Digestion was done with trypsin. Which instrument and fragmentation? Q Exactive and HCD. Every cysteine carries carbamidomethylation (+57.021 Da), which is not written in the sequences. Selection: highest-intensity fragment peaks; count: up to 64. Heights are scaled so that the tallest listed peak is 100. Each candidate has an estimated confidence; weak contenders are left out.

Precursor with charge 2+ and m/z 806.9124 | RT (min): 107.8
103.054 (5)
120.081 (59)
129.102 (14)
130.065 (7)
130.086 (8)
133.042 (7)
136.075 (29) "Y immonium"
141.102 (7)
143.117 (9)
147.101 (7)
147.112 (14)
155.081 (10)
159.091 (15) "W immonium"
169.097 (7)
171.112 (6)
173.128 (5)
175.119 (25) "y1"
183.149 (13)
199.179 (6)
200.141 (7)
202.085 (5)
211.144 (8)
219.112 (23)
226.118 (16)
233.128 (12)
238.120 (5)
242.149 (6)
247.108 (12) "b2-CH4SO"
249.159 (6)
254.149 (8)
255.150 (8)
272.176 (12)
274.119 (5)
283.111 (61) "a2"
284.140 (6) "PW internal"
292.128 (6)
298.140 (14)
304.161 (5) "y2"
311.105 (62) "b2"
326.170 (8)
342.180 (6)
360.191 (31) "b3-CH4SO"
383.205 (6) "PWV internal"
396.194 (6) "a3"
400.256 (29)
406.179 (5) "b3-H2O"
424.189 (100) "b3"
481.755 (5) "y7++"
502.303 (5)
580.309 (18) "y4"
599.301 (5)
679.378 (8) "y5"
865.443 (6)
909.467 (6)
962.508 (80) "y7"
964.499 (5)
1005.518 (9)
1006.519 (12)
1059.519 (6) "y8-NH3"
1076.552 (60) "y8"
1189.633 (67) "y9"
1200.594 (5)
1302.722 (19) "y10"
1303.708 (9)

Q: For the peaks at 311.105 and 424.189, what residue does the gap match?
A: The match is leucine or isoleucine (L/I): gap 113.084, residue mass 113.084.

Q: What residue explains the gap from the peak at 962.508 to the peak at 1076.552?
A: They sit 114.044 apart, and that matches asparagine (N) (residue mass 114.043).

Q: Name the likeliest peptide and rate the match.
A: M(ox)YIINPWVYLER (99%)

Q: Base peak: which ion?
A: You are looking at b3 at m/z 424.189, which corresponds to the first 3 residues (MYI), charge 1+.

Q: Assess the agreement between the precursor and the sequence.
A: The theoretical value, m/z 806.9132, yields a relative error of -1.0 ppm.